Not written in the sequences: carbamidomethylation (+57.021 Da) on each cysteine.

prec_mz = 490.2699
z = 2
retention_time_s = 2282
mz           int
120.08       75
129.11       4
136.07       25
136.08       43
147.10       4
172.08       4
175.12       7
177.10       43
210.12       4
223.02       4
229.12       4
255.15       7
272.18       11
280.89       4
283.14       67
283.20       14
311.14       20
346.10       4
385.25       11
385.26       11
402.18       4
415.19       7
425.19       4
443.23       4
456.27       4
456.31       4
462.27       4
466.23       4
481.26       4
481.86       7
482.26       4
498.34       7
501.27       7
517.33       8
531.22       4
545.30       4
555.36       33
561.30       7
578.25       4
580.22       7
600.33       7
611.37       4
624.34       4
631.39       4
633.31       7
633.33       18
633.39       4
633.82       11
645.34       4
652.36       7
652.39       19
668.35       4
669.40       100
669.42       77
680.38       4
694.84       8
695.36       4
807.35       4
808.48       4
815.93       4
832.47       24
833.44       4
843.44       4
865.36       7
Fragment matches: 669.40 -> y6, 120.08 -> Imm-F, 283.14 -> a2, 136.08 -> Imm-Y, 555.36 -> y5, 832.47 -> y7, 311.14 -> b2, 652.39 -> y6-17, 272.18 -> y2, 385.25 -> y3, 175.12 -> y1, 255.15 -> y2-17, 498.34 -> y4, 425.19 -> b3, 481.26 -> precursor-18^2, 578.25 -> b5-17
Potential peptides:
1. FYNGLLPR (prob. 99%)
Elemental formula: C47H70N12O11; Error: -3.5 ppm; Cleavages seen: 7 of 7; Source protein: glucan endo-1,3-beta-D-glucosidase (VitviT2T_012917, A0ABY9CG54); Protein positions: 285-292

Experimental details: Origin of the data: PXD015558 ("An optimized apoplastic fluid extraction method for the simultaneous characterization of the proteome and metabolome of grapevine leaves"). Organism: Vitis vinifera. Sample details: material: leaf apoplastic fluid; extract: apoplastic proteins, methanol/ammonium acetate precipitated, in-gel trypsin digest. The digest was prepared with trypsin. The instrument was TripleTOF 6600.